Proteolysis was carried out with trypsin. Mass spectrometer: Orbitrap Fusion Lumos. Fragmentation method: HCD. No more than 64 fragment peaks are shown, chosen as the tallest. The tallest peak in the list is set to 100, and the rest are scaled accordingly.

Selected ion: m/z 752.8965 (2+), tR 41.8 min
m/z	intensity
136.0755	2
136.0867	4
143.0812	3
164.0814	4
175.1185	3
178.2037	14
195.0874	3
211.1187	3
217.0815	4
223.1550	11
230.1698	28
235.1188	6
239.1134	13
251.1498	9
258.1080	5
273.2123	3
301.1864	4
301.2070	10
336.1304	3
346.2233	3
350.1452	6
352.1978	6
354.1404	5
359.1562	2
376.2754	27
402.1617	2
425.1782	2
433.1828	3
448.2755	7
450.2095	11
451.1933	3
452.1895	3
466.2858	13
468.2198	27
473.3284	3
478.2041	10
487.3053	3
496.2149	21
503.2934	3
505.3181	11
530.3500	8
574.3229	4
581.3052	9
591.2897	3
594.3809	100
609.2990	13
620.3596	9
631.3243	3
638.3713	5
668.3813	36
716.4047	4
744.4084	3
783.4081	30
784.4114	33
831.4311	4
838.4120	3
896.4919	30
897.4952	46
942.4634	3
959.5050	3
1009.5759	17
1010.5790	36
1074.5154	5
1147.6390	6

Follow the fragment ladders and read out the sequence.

With m/z 752.8965 and charge 2+, the precursor has a neutral mass of 1503.778 Da.

y series, C-terminal residue first, counted from water plus a proton (19.018):
y1 376.2754: +357.2576 = K(+229.16)
y2 505.3181: +129.0427 = E
y3 668.3813: +163.0632 = Y
y4 783.4081: +115.0268 = D
y5 896.4919: +113.0838 = L/I
y6 1009.5759: +113.0840 = L/I
MH+ - last y ion: 495.21 = an unread stretch

Reading from the N-terminal end, the b series starts at a proton (1.007):
b2 143.0812: +142.0739 = a gap consistent with A + A
b3 258.1080: +115.0268 = D
b4 359.1562: +101.0482 = T
b5 496.2149: +137.0587 = H
b6 609.2990: +113.0841 = L/I

The steps fix <142.0739>DTHLLDYEK[TMT6plex], where a mass stands for residues that they leave open. L is written for L/I.

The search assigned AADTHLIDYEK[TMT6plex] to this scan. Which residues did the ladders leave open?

142.0739 Da is AA, whose residues add up to 142.074.
Whole peptide: calculated 1503.777 Da, measured 1503.778.

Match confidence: confident, 99%
What each peak is: 136.0755: Imm-Y, 143.0812: b2, 230.1698: intact tag, 258.1080: b3, 336.1304: internal DTH-H2O, 352.1978: internal THL, 354.1404: internal DTH, 359.1562: b4, 376.2754: y1, 425.1782: internal ADTH, 468.2198: a5, 478.2041: b5-H2O, 487.3053: y2-H2O, 496.2149: b5, 505.3181: y2, 581.3052: a6, 591.2897: b6-H2O, 609.2990: b6, 668.3813: y3, 783.4081: y4, 896.4919: y5, 1009.5759: y6